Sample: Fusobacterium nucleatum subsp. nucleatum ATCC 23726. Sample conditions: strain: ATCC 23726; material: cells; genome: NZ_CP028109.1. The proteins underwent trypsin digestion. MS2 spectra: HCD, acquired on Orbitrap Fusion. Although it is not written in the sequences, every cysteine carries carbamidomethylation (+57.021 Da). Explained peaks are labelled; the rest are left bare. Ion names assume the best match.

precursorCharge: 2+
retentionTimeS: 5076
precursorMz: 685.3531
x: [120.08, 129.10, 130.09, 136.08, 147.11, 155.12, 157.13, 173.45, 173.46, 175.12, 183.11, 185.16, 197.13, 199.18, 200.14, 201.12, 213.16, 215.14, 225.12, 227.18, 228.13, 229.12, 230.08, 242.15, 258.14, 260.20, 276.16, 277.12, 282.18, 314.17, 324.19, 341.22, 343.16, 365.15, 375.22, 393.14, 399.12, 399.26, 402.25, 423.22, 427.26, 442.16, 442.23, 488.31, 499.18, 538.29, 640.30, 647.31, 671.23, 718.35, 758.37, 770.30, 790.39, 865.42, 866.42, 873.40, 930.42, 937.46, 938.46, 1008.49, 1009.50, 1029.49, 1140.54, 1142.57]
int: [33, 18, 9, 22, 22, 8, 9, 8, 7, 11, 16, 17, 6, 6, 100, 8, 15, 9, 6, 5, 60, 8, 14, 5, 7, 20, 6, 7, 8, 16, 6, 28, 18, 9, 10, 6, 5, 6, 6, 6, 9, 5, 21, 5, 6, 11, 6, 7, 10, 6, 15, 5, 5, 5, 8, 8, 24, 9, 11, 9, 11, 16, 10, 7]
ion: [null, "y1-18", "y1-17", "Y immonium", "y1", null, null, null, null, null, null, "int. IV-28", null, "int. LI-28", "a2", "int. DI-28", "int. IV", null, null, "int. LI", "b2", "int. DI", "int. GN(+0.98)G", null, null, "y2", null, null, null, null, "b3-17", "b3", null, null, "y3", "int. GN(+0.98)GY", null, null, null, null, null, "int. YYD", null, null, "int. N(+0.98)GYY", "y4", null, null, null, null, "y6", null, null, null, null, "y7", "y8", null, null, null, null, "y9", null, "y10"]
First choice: NLIVGN(+0.98)GYYDIK - 0.99
Modifications: deamidation on N6
Molecular formula: C63H96N14O20
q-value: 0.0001
Protein match: UbiD family decarboxylase (HMPREF0397_1769, D5REY4)
Residues: 946-957
Organism: Fusobacterium nucleatum
Precursor neutral mass: 1368.692 Da
Order taken from the database: N1-L2, G7-Y8